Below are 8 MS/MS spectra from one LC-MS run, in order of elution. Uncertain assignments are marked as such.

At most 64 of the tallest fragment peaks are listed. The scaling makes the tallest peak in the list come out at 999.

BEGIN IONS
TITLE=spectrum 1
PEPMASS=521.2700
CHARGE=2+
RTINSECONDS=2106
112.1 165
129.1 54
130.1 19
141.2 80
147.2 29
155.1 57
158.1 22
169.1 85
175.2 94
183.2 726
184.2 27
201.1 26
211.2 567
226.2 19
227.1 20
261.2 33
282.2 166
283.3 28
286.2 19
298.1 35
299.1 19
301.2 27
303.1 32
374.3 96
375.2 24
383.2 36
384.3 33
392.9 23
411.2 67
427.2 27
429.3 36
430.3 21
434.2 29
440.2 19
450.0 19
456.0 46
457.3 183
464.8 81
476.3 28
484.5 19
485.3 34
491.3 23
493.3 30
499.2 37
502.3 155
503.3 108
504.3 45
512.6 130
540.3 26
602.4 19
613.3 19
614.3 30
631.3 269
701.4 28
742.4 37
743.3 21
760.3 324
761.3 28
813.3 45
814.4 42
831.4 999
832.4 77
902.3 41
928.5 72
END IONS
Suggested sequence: [Delta:H(2)C(2)]-LAAEEQAQR, probability 70%
Fragment matches: 175.2 = y1, 303.1 = y2, 374.3 = y3, 502.3 = y4, 631.3 = y5, 760.3 = y6, 831.4 = y7, 211.2 = b2, 282.2 = b3, 411.2 = b4, 540.3 = b5, 158.1 = y1-17, 286.2 = y2-17, 485.3 = y4-17, 613.3 = y5-18, 614.3 = y5-17, 742.4 = y6-18, 813.3 = y7-18, 112.1 = a1, 183.2 = a2, 383.2 = a4, 512.6 = p-18^2, 375.2 = y3 isotope, 761.3 = y6 isotope, 832.4 = y7 isotope

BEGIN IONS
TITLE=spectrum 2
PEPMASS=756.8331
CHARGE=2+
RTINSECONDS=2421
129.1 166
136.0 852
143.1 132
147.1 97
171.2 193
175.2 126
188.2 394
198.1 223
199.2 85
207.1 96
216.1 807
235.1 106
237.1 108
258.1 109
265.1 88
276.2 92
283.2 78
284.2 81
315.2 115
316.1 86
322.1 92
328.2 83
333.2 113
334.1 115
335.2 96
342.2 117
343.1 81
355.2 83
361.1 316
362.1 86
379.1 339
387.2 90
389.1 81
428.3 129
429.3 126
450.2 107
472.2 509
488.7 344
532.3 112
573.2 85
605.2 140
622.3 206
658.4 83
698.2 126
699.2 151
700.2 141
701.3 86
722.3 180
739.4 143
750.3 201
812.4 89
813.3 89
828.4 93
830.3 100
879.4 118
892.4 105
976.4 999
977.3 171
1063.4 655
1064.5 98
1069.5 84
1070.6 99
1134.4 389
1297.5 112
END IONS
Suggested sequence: NTYASPEQW[Dioxidation]QEK, probability 90%
Fragment matches: 147.1 = y1, 276.2 = y2, 622.3 = y4, 750.3 = y5, 879.4 = y6, 976.4 = y7, 488.7 = y7^2, 1063.4 = y8, 532.3 = y8^2, 1134.4 = y9, 1297.5 = y10, 216.1 = b2, 379.1 = b3, 450.2 = b4, 129.1 = y1-18, 258.1 = y2-18, 387.2 = y3-17, 605.2 = y4-17, 198.1 = b2-18, 361.1 = b3-18, 188.2 = a2, 136.0 = imm(Y), 977.3 = y7 isotope, 1064.5 = y8 isotope

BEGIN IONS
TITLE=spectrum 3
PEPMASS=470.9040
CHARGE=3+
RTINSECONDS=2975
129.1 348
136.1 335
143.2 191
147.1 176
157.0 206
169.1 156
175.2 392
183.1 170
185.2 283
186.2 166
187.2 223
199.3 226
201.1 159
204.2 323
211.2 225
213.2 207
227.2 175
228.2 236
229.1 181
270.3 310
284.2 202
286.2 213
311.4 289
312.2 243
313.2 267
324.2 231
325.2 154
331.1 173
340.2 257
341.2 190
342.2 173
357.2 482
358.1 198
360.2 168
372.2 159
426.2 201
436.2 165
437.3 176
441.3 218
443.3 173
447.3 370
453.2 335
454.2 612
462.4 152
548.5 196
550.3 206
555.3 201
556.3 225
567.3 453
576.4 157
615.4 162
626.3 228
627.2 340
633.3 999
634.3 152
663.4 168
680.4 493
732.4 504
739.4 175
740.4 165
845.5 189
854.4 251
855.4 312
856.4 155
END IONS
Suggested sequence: INSAGLDLAN[Deamidated]EHR, probability 55% or IN[Deamidated]SAGLDLANEHR, probability 20%
Fragment matches (first sequence): 175.2 = y1, 312.2 = y2, 441.3 = y3, 627.2 = y5, 855.4 = y7, 228.2 = b2, 443.3 = b5, 550.3 = b11^2, 426.2 = b5-17, 556.3 = y4 or b6, 856.4 = y7 isotope

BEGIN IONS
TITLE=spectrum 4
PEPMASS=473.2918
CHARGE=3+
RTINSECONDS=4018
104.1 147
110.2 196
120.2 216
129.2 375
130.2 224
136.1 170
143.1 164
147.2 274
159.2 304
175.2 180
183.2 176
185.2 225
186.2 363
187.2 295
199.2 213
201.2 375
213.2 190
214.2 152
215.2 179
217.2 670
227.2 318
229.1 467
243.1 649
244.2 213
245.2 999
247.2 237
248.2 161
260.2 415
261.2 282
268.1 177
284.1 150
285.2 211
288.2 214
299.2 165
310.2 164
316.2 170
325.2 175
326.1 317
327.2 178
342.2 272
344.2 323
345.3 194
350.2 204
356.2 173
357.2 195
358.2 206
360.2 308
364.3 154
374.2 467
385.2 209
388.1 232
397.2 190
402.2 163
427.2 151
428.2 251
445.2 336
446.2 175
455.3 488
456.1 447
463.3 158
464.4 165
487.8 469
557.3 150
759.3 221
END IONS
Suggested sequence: VIHLVQPAIDALK with an M+1 precursor, probability 98%
Fragment matches: 147.2 = y1, 260.2 = y2, 364.3 = y7^2, 213.2 = b2, 350.2 = b3, 463.3 = b4, 129.2 = y1-18, 185.2 = a2, 428.2 = y8^2 or y4-18, 110.2 = imm(H)

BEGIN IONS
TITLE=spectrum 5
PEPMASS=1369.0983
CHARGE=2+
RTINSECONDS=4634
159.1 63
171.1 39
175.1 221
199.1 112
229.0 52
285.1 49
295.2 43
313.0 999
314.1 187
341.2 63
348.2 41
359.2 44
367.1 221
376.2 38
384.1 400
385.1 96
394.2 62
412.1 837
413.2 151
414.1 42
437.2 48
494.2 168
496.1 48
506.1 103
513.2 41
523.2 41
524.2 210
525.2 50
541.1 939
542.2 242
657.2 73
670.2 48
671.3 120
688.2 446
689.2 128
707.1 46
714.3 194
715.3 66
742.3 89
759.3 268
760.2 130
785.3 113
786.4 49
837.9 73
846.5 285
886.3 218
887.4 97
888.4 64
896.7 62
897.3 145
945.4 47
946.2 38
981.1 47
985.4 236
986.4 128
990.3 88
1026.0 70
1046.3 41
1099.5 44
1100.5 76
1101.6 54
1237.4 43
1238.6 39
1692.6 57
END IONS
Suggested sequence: [Delta:H(2)C(2)]-DGNVEFAWTPNENHDVTAGYGFDR, probability 90%
Fragment matches: 175.1 = y1, 437.2 = y3, 494.2 = y4, 657.2 = y5, 714.3 = y6, 785.3 = y7, 886.3 = y8, 985.4 = y9, 1100.5 = y10, 1237.4 = y11, 846.5 = y15^2, 897.3 = y16^2, 990.3 = y17^2, 199.1 = b2, 313.0 = b3, 412.1 = b4, 541.1 = b5, 688.2 = b6, 759.3 = b7, 945.4 = b8, 1046.3 = b9, 295.2 = b3-18, 394.2 = b4-18, 523.2 = b5-18, 524.2 = b5-17, 670.2 = b6-18, 671.3 = b6-17, 742.3 = b7-17, 171.1 = a2, 285.1 = a3, 384.1 = a4, 513.2 = a5, 159.1 = imm(W), 413.2 = b4 isotope, 525.2 = b5-17 isotope, 542.2 = b5 isotope, 689.2 = b6 isotope, 715.3 = y6 isotope, 760.2 = b7 isotope, 786.4 = y7 isotope, 887.4 = y8 isotope, 986.4 = y9 isotope, 1101.6 = y10 isotope, 1238.6 = y11 isotope

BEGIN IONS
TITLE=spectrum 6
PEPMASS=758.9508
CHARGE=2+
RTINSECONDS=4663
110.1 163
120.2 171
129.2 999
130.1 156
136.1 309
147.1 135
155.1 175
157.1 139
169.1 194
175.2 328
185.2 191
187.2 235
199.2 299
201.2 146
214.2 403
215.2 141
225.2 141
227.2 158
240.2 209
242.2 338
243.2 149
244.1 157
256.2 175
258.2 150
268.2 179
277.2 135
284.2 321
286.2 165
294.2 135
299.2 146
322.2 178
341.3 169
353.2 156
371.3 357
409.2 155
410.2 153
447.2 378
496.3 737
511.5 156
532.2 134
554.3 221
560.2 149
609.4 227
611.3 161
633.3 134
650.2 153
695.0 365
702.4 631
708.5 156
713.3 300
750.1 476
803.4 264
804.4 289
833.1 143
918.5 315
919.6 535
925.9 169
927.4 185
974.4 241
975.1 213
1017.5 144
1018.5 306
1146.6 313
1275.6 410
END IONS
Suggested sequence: IKEQVDGLVIVFR with an M+1 precursor, probability 98%
Fragment matches: 175.2 = y1, 322.2 = y2, 633.3 = y5, 803.4 = y7, 918.5 = y8, 1017.5 = y9, 702.4 = y12^2, 242.2 = b2, 371.3 = b3, 713.3 = b6, 157.1 = y1-18, 225.2 = b2-17, 353.2 = b3-18, 214.2 = a2, 120.2 = imm(F)

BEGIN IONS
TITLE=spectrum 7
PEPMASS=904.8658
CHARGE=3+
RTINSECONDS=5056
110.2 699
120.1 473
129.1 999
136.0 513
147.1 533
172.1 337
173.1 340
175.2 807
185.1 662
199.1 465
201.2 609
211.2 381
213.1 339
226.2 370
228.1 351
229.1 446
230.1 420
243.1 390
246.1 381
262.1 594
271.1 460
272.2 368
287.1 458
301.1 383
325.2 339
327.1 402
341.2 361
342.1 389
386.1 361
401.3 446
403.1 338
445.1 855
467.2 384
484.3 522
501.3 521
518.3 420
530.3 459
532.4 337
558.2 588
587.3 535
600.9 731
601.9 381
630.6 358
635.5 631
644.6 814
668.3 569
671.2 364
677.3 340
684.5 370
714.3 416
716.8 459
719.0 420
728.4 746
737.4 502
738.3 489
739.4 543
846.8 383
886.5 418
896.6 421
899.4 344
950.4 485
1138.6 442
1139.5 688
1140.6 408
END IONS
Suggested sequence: RPLKPGGIMLHSVSVGETLAAIPLVR with an M+1 precursor, probability 90%
Fragment matches: 175.2 = y1, 484.3 = y4, 668.3 = y6, 739.4 = y7, 1139.5 = y11, 325.2 = b6^2, 950.4 = b9, 532.4 = b10^2, 600.9 = b11^2, 737.4 = b14^2, 129.1 = a1, 226.2 = a2, 110.2 = imm(H), 1140.6 = y11 isotope

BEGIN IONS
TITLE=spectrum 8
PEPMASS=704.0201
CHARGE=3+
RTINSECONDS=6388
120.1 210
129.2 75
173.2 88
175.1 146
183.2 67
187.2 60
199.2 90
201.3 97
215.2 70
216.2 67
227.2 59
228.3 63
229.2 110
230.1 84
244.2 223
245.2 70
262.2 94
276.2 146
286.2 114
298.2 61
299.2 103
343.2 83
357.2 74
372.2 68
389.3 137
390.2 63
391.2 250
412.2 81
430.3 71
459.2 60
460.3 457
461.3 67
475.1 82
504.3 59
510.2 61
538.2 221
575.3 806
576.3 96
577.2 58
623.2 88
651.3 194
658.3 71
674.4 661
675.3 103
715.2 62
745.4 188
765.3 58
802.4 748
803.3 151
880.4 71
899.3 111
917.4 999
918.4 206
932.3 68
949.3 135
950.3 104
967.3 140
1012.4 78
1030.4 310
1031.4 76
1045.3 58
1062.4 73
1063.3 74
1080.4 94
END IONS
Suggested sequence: FNQ[Deamidated]FINDSLLDGAVDALTR, probability 85% or FN[Deamidated]QFINDSLLDGAVDALTR, probability 10%
Fragment matches (first sequence): 175.1 = y1, 276.2 = y2, 389.3 = y3, 460.3 = y4, 575.3 = y5, 674.4 = y6, 745.4 = y7, 802.4 = y8, 917.4 = y9, 459.2 = y9^2, 1030.4 = y10, 262.2 = b2, 391.2 = b3, 538.2 = b4, 651.3 = b5, 765.3 = b6, 880.4 = b7, 967.3 = b8, 1080.4 = b9, 372.2 = y3-17, 244.2 = b2-18, 1062.4 = b9-18, 510.2 = a4, 120.1 = imm(F), 461.3 = y4 isotope, 576.3 = y5 isotope, 675.3 = y6 isotope, 803.3 = y8 isotope, 918.4 = y9 isotope, 1031.4 = y10 isotope

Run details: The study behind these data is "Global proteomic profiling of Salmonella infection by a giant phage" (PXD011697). Species of origin: Salmonella phage SPN3US. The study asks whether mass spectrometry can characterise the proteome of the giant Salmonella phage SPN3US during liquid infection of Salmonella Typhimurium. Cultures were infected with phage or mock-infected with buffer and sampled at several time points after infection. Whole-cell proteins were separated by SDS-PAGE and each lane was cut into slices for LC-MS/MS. Experimental condition: material: cells; medium: M9CA medium with glucose. Digestion protease: trypsin. Run on Orbitrap Fusion Lumos. The fragment scans are low resolution (about ±0.5 m/z).